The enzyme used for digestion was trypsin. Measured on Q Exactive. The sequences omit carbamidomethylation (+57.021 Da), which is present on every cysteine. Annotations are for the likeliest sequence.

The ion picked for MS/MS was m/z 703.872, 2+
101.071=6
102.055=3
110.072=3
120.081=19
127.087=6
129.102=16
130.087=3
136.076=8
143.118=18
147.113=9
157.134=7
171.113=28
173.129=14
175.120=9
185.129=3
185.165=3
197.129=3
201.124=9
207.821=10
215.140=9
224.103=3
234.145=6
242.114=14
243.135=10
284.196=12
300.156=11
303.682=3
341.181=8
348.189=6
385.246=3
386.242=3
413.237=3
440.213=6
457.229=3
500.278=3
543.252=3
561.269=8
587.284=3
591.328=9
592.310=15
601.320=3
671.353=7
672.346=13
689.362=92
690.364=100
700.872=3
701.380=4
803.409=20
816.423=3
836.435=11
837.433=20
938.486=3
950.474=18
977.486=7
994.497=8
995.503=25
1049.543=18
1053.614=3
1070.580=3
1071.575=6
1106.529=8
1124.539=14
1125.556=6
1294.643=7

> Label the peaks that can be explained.
147.113 = y1 +K; 234.145 = y2 +S; 348.189 = y3 +N; 592.310 = y5 +PF; 689.362 = y6 +P; 836.435 = y7 +F; 994.497 = y9 +GT; 171.113 = b2 +IG; 284.196 = b3 +L; 413.237 = b4 +E; 129.102 = y1-18; 130.087 = y1-17; 671.353 = y6-18; 143.118 = a2; 385.246 = a4; 300.156 = GLE internal; 102.055 = imm. E; 120.081 = imm. F

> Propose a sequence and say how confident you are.
1) IGLEGTFPPFNSK - 0.99

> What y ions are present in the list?
y1, y2, y3, y5, y6, y7 and y9.

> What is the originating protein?
Cysteine ABC transporter substrate-binding protein (VL15_05805, A0A0J5X240, Burkholderia cepacia), residues 41 to 53 (other genes whose proteins hold it: 1).